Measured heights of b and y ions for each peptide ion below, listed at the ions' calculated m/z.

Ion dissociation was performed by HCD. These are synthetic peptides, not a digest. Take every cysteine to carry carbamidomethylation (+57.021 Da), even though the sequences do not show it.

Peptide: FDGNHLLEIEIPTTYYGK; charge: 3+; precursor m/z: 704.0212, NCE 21
[
- 204.134(10) y2
- 263.103(10) b2
- 367.198(20) y3
- 415.208(590) y7++
- 463.722(30) b8++
- 471.750(90) y8++
- 520.264(80) b9++
- 530.261(20) y4
- 584.785(520) b10++
- 592.814(10) y10++
- 631.309(20) y5
- 641.327(200) b11++
- 684.310(10) b6
- 732.356(40) y6
- 797.394(30) b7
- 829.409(1000) y7
- 924.481(20) y16++
- 926.437(90) b8
- 942.493(90) y8
- 1039.521(60) b9
- 1071.536(60) y9
- 1168.563(350) b10
- 1281.647(140) b11
]

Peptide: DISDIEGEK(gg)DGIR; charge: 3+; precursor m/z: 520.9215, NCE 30
[
- 175.119(250) y1
- 229.118(540) b2
- 288.203(50) y2
- 316.150(260) b3
- 345.224(350) y3
- 351.698(80) y5++
- 444.730(190) y7++
- 460.251(320) y4
- 509.252(290) y8++
- 565.794(480) y9++
- 623.307(170) y10++
- 666.823(890) y11++
- 702.389(360) y5
- 831.432(180) y6
- 888.453(1000) y7
- 1017.496(650) y8
]

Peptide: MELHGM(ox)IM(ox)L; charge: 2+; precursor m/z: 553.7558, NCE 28
[
- 132.102(140) y1
- 261.090(210) b2
- 279.137(420) y2
- 358.149(120) b6++
- 374.174(30) b3
- 392.221(100) y3
- 414.691(450) b7++
- 488.208(400) b8++
- 511.233(80) b4
- 568.255(50) b5
- 596.278(20) y5
- 715.290(580) b6
- 733.337(50) y6
- 828.374(1000) b7
- 846.421(110) y7
- 975.410(290) b8
]

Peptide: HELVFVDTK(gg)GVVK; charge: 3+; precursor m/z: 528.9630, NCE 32
[
- 147.113(310) y1
- 173.128(50) y3++
- 240.134(20) b4++
- 246.181(200) y2
- 267.109(340) b2
- 373.232(90) y6++
- 380.193(320) b3
- 402.271(320) y4
- 430.745(40) y7++
- 479.261(850) b4
- 626.330(1000) b5
- 644.409(230) y5
- 725.398(160) b6
- 745.457(300) y6
- 840.425(140) b7
- 860.484(700) y7
- 959.552(130) y8
]

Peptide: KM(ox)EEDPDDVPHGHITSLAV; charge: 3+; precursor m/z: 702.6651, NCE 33
[
- 118.086(610) y1
- 189.123(1000) y2
- 276.138(130) b2
- 302.207(30) y3
- 373.655(30) b6++
- 405.180(60) b3
- 431.168(40) b7++
- 488.682(130) b8++
- 516.285(20) y10++
- 534.223(100) b4
- 586.742(20) b10++
- 649.250(710) b5
- 655.272(40) b11++
- 683.783(50) b12++
- 729.373(20) y14++
- 752.312(700) b13++
- 808.854(150) b14++
- 859.378(60) b15++
- 861.329(90) b7
- 902.894(160) b16++
- 934.510(20) y9
- 959.436(30) b17++
- 976.356(390) b8
- 994.955(30) b18++
- 1031.563(60) y10
- 1075.425(150) b9
- 1309.536(20) b11
]

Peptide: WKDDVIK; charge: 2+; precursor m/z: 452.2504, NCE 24
[
- 147.113(370) y1
- 260.197(110) y2
- 315.182(90) b2
- 359.211(30) y6++
- 359.265(120) y3
- 430.208(30) b3
- 474.292(80) y4
- 545.235(90) b4
- 589.319(1000) y5
- 644.304(130) b5
- 717.414(590) y6
- 757.388(170) b6
]

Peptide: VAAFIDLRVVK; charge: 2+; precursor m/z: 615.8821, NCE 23
[
- 147.113(450) y1
- 171.113(350) b2
- 242.150(380) b3
- 246.181(140) y2
- 389.218(280) b4
- 443.761(90) b8++
- 493.295(240) b9++
- 495.311(290) y8++
- 502.302(130) b5
- 530.829(1000) y9++
- 542.829(70) b10++
- 566.348(330) y10++
- 614.435(320) y5
- 617.329(140) b6
- 729.462(320) y6
- 842.546(350) y7
- 985.583(220) b9
- 989.614(120) y8
- 1060.651(170) y9
- 1084.651(260) b10
]

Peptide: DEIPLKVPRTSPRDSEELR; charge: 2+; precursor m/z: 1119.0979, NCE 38
[
- 175.119(500) y1
- 245.077(500) b2
- 288.203(610) y2
- 358.161(180) b3
- 417.246(230) y3
- 455.214(100) b4
- 546.288(40) y4
- 633.320(1000) y5
- 721.871(70) y12++
- 745.428(50) b13++
- 748.347(200) y6
- 795.461(170) b7
- 802.941(170) b14++
- 910.979(110) b16++
- 975.500(210) b17++
- 997.063(140) y17++
- 1032.042(360) b18++
- 1048.615(60) b9
- 1061.584(300) y18++
]

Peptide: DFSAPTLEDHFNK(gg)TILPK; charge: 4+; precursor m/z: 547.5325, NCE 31
[
- 147.113(80) y1
- 244.166(450) y2
- 263.103(210) b2
- 350.135(60) b3
- 357.250(90) y3
- 421.172(20) b4
- 470.334(40) y4
- 571.381(50) y5
- 589.653(1000) y14+++
- 606.348(60) y9++
- 613.332(50) y15+++
- 663.862(50) y10++
- 691.365(20) y17+++
- 728.383(180) y11++
- 784.925(300) y12++
- 835.449(350) y13++
- 883.975(320) y14++
- 927.562(40) y7
- 1074.631(30) y8
]

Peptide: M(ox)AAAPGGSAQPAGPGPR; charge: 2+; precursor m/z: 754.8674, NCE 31
[
- 219.080(340) b2
- 290.117(300) b3
- 361.154(170) b4
- 483.267(30) y5
- 574.794(280) y13++
- 610.313(80) y14++
- 651.357(180) y7
- 779.416(40) y8
- 850.453(40) y9
- 937.485(30) y10
- 994.506(40) y11
- 1051.528(90) y12
- 1148.581(1000) y13
- 1219.618(150) y14
- 1290.655(30) y15
]